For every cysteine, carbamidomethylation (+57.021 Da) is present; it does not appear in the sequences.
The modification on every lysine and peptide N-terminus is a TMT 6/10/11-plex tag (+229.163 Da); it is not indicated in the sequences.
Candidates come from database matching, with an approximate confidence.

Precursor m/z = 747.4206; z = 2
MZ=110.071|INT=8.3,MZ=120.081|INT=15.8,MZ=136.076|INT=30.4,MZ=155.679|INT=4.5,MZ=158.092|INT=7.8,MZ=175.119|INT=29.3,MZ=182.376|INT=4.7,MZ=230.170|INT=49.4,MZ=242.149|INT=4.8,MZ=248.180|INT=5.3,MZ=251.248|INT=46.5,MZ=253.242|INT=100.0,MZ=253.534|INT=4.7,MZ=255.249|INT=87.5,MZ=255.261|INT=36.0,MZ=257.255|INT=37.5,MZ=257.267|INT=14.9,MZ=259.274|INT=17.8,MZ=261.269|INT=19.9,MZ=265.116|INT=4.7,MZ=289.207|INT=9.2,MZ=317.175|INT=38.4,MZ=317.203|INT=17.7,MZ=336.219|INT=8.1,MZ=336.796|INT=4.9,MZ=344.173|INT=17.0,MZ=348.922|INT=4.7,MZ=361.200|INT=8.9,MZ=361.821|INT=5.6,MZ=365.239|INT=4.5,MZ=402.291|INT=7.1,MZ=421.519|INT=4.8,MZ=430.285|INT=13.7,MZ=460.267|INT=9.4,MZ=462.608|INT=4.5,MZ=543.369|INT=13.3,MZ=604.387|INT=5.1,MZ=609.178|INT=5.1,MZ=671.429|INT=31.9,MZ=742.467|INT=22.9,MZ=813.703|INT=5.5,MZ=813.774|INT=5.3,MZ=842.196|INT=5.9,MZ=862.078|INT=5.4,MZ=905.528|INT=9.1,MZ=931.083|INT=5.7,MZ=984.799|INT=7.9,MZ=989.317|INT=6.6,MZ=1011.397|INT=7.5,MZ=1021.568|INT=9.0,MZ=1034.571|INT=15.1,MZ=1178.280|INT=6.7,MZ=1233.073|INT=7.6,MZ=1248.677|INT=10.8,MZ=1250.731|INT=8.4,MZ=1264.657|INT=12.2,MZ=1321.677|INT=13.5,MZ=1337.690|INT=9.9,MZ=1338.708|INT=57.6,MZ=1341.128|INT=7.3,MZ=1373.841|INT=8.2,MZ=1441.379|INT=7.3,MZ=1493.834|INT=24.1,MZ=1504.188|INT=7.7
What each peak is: {"175.119": "y1 +R", "361.200": "y2 +W", "460.267": "y3 +V", "317.203": "b1 +S", "430.285": "b2 +L", "543.369": "b3 +L", "671.429": "b4 +Q", "742.467": "b5 +A", "905.528": "b6 +Y", "1034.571": "b7 +E", "158.092": "y1-NH3", "344.173": "y2-NH3", "289.207": "a1", "402.291": "a2", "1493.834": "precursor", "136.076": "immonium Y", "230.170": "whole tag"}
Plausible peptides:
  SLLQAYEVWR (0.99)
Intensity explained: 31%; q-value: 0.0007; From protein: Dihydropyrimidinase (A0A3Q2CQB2); Species: Cyprinodon variegatus

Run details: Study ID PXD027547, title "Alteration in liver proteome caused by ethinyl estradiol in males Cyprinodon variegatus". Sample organism: Cyprinodon variegatus. Sample conditions: run type: fraction series; material: liver; sex: male; TMT mix: 5 ethinyl estradiol 100 ng/L pools and 5 solvent control (DMSO) pools; time: 7 days exposure. Cleaved with trypsin. The instrument used was LTQ Orbitrap Elite.